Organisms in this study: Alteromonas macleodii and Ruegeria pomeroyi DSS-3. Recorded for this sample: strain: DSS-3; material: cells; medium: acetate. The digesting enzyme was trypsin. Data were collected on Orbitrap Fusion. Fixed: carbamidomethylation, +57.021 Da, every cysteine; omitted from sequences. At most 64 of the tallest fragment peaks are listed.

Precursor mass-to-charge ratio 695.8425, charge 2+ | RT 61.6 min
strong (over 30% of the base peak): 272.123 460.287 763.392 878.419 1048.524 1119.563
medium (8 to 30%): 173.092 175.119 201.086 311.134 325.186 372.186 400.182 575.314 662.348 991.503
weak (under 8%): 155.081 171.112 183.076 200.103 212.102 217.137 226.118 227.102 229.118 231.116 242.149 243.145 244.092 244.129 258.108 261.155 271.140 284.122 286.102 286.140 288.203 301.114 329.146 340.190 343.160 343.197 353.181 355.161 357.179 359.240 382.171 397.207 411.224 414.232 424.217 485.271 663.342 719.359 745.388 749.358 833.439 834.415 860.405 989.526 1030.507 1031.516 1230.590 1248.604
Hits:
- AAEAGIDTSDTALR, 0.99
Mods: none
Chemical formula: C56H95N17O24
Precursor error: -2.3 ppm
Backbone bonds with an ion: 12 of 13
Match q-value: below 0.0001
Organism: Ruegeria pomeroyi
Precursor neutral mass: 1389.670 Da
Marked peaks: 155.081 TA-H2O internal; 171.112 GI internal; 173.092 TA internal; 175.119 y1; 183.076 AE-H2O internal; 201.086 AE internal; 229.118 ID internal; 242.149 AGI internal; 244.129 a3; 258.108 EAG internal; 272.123 b3; 286.140 GID internal; 288.203 y2; 329.146 AEAG internal; 343.160 b4; 357.179 AGID internal; 359.240 y3; 372.186 a5; 382.171 b5-H2O; 400.182 b5; 460.287 y4; 575.314 y5; 662.348 y6; 745.388 y7-H2O; 763.392 y7; 860.405 y8-H2O; 878.419 y8; 991.503 y9; 1030.507 y10-H2O; 1031.516 y10-H2O isotope; 1048.524 y10; 1119.563 y11; 1230.590 y12-H2O; 1248.604 y12